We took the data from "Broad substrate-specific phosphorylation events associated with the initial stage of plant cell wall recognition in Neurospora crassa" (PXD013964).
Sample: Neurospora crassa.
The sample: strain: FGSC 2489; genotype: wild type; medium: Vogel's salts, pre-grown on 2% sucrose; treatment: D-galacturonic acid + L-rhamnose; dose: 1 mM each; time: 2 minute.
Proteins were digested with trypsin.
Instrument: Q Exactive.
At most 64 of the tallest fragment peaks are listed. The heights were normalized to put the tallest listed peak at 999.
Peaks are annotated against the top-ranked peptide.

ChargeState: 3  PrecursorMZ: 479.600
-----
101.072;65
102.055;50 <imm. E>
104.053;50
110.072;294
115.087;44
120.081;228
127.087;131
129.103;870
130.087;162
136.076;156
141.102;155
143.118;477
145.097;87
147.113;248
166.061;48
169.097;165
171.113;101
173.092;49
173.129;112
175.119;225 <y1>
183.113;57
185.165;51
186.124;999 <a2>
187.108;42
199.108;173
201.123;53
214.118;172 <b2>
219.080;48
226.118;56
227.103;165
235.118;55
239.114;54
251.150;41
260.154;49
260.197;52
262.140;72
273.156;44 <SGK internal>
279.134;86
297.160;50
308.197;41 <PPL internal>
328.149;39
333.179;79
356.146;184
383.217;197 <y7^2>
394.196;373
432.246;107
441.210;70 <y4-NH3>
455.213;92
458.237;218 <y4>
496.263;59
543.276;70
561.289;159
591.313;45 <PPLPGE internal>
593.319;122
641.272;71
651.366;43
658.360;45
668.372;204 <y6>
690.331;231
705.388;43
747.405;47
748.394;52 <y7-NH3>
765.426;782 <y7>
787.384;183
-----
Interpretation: NVVSSGKPPLPGER (good)
Mods: none | Explained intensity: 32% | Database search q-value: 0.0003 | From protein: Small ribosomal subunit protein mS29 (rsm23, Q7SD06) | Protein's organism: Neurospora crassa | Order taken from the database: N1-V2, V3-K7, P9-L10, P11-E13